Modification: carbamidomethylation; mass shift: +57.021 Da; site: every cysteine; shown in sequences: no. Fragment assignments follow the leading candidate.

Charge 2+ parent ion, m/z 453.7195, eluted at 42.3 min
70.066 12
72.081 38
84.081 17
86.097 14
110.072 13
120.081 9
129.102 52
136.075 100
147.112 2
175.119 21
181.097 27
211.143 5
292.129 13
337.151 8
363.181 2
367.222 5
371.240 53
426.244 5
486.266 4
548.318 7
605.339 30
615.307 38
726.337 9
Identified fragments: Imm-P 70.066, Imm-V 72.081, Imm-Y 136.075, y1 175.119, b2 292.129, y6-H2O^2 363.181, y3 371.240, y4 486.266, y5 615.307, y6-NH3 726.337
Likeliest peptide: YQEDPVR (0.98)
Error: +0.2 ppm | Matched intensity: 60% | Backbone bonds with an ion: 4 of 6 | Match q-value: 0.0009 | Observed mass: 905.424 Da | Order taken from the database: Y1-Q2, P5-V6

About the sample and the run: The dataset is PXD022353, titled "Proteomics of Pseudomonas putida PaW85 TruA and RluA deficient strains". The sample was taken from Pseudomonas putida KT2440. Recorded for this sample: strain: PaW85 (KT2440 isogenic); material: whole cells; genotype: wild type; medium: M9 glucose + casamino acids; time: mid-log phase. Protein cleavage by trypsin. MS instrument: LTQ Orbitrap XL.